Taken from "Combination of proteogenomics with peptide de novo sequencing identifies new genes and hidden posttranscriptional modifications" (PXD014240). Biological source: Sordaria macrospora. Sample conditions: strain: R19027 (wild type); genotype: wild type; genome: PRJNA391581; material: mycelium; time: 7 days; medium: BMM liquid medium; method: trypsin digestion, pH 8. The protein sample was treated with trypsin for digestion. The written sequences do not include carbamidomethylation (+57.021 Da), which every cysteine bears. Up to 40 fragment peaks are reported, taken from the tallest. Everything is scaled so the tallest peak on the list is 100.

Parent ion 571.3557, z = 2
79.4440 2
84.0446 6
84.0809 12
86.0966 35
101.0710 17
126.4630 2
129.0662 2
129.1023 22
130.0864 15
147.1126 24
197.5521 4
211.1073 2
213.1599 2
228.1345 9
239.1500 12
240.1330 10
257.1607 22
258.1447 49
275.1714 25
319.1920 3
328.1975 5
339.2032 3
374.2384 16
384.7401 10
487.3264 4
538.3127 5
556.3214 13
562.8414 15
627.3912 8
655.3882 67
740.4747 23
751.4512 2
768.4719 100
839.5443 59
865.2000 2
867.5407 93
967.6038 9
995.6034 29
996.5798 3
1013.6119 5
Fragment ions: {"y1+ +K": 147.1126, "y2+ +Q": 275.1714, "y3+ +V": 374.2384, "y4+ +L": 487.3264, "b6+": 556.3214, "b7+ +V": 655.3882, "b7++": 328.1975, "b8+ +L": 768.4719, "b8++": 384.7401, "b9+ +V": 867.5407, "b10+ +Q": 995.6034, "y1-H2O+": 129.1023, "y1-NH3+": 130.0864, "y2-H2O+": 257.1607, "y2-NH3+": 258.1447, "b6-H2O+": 538.3127, "b7-H2O++": 319.1920, "b8-NH3+": 751.4512, "a7+": 627.3912, "a8+": 740.4747, "a9+": 839.5443, "a10+": 967.6038, "precursor-NH3++": 562.8414, "int. AG": 129.0662, "int. VL": 213.1599, "int. VQ": 228.1345, "immonium Q-NH3": 84.0446, "immonium K-NH3": 84.0809, "immonium L/I": 86.0966, "immonium Q": 101.0710}
Putative peptide: RGIAGTVLVQK (confidence 99%)
Mods: none
Chemical formula: C50H92N16O14
Monoisotopic mass: 1140.6979 Da
Mass error: -0.9 ppm
Share of listed intensity explained: 94%
Source protein: Dihydroxyacetone kinase (SMACR_02626, A0A8S9A4M4)
Measured neutral mass: 1140.697 Da
Order not shown by the fragments: R1-T6